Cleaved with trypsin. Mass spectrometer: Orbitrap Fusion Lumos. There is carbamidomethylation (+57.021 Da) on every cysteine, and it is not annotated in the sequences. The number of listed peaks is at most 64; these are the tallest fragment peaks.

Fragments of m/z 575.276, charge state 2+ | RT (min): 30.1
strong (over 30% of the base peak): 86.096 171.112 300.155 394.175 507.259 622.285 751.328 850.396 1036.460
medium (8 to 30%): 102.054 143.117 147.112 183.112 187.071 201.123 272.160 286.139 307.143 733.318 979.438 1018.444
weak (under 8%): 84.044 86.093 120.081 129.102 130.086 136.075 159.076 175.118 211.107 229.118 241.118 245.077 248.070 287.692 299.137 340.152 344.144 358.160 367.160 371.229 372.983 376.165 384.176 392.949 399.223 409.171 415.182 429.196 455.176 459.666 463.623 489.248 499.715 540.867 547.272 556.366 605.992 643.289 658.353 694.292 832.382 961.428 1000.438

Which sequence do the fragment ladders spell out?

At charge 2+, a precursor m/z of 575.276 gives a neutral mass of 1148.537 Da.

y ladder as read from the C-terminus, with water plus a proton (19.018) as the base:
y1 147.112: +128.094 = K
y2 307.143: +160.031 = C(+57.02)
y3 394.175: +87.032 = S
y4 507.259: +113.084 = L/I
y5 622.285: +115.026 = D
y6 751.328: +129.043 = E
y7 850.396: +99.068 = V
y8 979.438: +129.042 = E
y9 1036.460: +57.022 = G
From the final y ion to the full peptide (MH+): 113.08 = L/I

b series (read from the N-terminus; start 1.007, a proton):
b2 171.112: +170.105 = tentatively A + V, or G + L/I, order unknown
b3 300.155: +129.043 = E
b4 399.223: +99.068 = V
b6 643.289: +244.066 = tentatively D + E, order unknown

Matched to LGEVEDLSCK, 1148.538 Da calc. Caveat: nothing in these steps tells L from I.

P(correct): 99%
Matched peaks: {"147.11": "y1", "307.14": "y2", "394.18": "y3", "507.26": "y4", "622.29": "y5", "751.33": "y6", "376.17": "y6²⁺", "850.40": "y7", "979.44": "y8", "1036.46": "y9", "171.11": "b2", "300.16": "b3", "399.22": "b4", "643.29": "b6", "129.10": "y1-H2O", "130.09": "y1-NH3", "489.25": "y4-H2O", "733.32": "y6-H2O", "367.16": "y6-H2O²⁺", "832.38": "y7-H2O", "961.43": "y8-H2O", "1018.44": "y9-H2O", "143.12": "a2", "272.16": "a3", "371.23": "a4", "159.08": "internal-GE-CO", "183.11": "internal-LS-H2O", "187.07": "internal-GE", "201.12": "internal-LS", "211.11": "internal-EV-H2O", "229.12": "internal-EV", "245.08": "internal-ED", "248.07": "internal-SC", "286.14": "internal-GEV", "340.15": "internal-EVE-H2O", "344.14": "internal-VED", "358.16": "internal-EVE", "415.18": "internal-GEVE", "84.04": "Imm-E-H2O", "86.10": "Imm-L/I", "102.05": "Imm-E"}